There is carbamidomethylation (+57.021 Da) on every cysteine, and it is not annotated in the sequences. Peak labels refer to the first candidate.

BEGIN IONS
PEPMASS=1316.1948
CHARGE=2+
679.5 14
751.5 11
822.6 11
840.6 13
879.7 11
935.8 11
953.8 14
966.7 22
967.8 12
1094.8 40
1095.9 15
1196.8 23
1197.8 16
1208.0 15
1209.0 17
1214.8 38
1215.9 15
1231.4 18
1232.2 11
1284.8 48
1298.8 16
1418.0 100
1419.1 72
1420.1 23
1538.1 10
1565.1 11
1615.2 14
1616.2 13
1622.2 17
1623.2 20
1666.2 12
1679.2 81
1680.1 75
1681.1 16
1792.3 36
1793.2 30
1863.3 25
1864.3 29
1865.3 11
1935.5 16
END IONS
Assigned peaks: {"879.7": "y7", "966.7": "y8", "1094.8": "y9", "1208.0": "y10", "1418.0": "y12", "1565.1": "y13", "1622.2": "y14", "1679.2": "y15", "1792.3": "y16", "1863.3": "y17", "1231.4": "y25^2", "840.6": "b11", "953.8": "b12", "1214.8": "b15", "1538.1": "b18", "1666.2": "b19", "751.5": "b10-H2O", "822.6": "b11-H2O", "935.8": "b12-H2O", "1196.8": "b15-H2O", "1095.9": "y9 isotope", "1197.8": "b15-H2O isotope", "1215.9": "b15 isotope", "1419.1": "y12 isotope", "1623.2": "y14 isotope", "1680.1": "y15 isotope", "1793.2": "y16 isotope", "1864.3": "y17 isotope"}
Best hit: AVGGGGLDAAALGGM[Oxidation]PLLQSTVYEVLR
Conf.: high
Close rivals: nothing close
Modified residues: oxidation on M15 | Molecular formula: C115H191N31O37S | Monoisotopic mass: 2630.3738 Da | Explained intensity: 79% | Source protein: etheroleic acid synthase (CYP74K3, D8S631) | Position in protein: 306-332 | Measured neutral mass: 2630.375 Da | Stretches of unproven order: A1-V2, G3-A10, P16-L17, T21-R27

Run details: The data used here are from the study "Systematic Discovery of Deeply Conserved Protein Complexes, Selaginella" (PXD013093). Organism: Selaginella moellendorffii. Proteins were subjected to digestion with trypsin. The peptides were measured on Orbitrap Fusion Lumos. Fragment tolerance: 0.5 m/z.